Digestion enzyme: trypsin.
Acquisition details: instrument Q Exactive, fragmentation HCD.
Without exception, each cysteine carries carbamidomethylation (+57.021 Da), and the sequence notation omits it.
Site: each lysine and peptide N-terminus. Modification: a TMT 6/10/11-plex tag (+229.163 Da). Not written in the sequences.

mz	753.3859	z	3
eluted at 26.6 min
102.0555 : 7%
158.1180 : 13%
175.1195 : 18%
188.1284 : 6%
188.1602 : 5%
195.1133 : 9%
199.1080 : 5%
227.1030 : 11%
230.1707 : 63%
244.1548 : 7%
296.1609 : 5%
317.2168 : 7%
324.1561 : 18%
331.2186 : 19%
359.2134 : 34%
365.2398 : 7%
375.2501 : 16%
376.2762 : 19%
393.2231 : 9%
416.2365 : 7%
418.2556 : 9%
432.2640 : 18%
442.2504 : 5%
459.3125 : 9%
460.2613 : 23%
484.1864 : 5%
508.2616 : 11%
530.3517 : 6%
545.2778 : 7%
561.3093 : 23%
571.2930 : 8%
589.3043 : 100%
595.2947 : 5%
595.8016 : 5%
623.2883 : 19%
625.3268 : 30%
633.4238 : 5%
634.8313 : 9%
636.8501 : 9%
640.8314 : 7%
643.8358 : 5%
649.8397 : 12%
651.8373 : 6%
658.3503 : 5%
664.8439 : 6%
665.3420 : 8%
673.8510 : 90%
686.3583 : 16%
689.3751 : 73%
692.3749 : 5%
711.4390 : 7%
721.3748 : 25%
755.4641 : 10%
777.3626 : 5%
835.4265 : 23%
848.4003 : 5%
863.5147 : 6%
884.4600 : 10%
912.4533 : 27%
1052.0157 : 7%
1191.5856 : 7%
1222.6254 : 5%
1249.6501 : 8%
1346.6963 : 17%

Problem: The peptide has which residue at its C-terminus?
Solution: R, that is, arginine.

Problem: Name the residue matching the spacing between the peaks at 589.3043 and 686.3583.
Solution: Here the gap is 97.0540, a match for proline (P) with its residue mass of 97.0528.

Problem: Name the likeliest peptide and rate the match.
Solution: ETEPPEPPCETETKR - near certain, 99%

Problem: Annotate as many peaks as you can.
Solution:
| m/z | ion |
|---|---|
| 102.06 | imm. E |
| 175.12 | y1 |
| 195.11 | internal-PP |
| 199.11 | internal-EP-CO |
| 227.10 | internal-EP |
| 230.17 | cleaved tag |
| 317.22 | y3++ |
| 324.16 | internal-EPP |
| 331.22 | a1 |
| 359.21 | b1 |
| 432.26 | y5++ |
| 442.25 | b2-H2O |
| 459.31 | internal-TK |
| 460.26 | b2 |
| 484.19 | internal-EPPC |
| 561.31 | a3 |
| 571.29 | b3-H2O |
| 589.30 | b3 |
| 625.33 | y8++ |
| 633.42 | y3 |
| 664.84 | y9-H2O++ |
| 665.34 | y9-NH3++ |
| 673.85 | y9++ |
| 686.36 | b4 |
| 835.43 | y12++ |
| 863.51 | y5 |
| 884.46 | a6 |
| 912.45 | b6 |
| 1249.65 | y8 |
| 1346.70 | y9 |

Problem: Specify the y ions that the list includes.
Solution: y1, y3, y5, y8, y9 and y12.